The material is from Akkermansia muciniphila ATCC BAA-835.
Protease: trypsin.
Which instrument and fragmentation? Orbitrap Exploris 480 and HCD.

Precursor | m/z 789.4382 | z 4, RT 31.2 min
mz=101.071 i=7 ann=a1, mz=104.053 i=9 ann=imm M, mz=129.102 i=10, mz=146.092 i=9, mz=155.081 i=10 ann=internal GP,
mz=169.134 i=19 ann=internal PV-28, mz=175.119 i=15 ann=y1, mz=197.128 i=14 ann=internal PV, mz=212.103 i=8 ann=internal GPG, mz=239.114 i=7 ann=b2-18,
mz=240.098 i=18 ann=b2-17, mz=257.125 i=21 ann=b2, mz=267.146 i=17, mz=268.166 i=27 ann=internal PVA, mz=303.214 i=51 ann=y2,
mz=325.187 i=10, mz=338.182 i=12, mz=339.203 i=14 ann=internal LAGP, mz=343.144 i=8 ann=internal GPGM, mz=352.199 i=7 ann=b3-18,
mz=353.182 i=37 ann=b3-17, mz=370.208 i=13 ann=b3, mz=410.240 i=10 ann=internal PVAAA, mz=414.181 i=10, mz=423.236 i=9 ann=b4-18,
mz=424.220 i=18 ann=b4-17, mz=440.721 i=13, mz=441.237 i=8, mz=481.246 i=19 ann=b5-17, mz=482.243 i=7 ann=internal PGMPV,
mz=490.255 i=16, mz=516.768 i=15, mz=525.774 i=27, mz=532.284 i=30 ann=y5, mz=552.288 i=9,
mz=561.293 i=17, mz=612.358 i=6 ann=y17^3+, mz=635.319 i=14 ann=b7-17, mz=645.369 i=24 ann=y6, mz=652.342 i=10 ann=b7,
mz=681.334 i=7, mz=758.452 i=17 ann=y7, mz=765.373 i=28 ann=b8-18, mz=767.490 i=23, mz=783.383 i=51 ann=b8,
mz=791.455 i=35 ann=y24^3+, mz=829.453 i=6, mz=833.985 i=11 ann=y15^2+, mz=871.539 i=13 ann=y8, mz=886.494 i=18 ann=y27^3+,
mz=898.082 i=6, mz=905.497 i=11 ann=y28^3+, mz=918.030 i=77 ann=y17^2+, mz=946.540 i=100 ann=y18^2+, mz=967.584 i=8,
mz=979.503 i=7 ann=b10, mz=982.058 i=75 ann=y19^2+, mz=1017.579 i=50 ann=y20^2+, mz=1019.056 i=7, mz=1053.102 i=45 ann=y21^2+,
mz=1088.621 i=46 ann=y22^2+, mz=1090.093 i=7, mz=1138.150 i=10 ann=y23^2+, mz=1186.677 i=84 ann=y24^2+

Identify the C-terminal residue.
R (arginine).

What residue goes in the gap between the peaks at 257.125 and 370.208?
Difference 113.083, in line with leucine or isoleucine (L/I) (residue mass 113.084).

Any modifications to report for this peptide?
No, nothing to report.

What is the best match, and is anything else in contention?
QQLAGPGMPVAAAAGPAPVRENSILLIGGDKR
Confidence: 99%

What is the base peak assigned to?
The peak at m/z 946.540 is assigned to y18^2+, which represents the last 18 residues (GPAPVRENSILLIGGDKR), charge 2+.

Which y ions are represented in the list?
y1, y2, y5, y6, y7, y8, y15, y17, y18, y19, y20, y21, y22, y23, y24, y27 and y28.

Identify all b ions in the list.
b2, b3, b7, b8 and b10.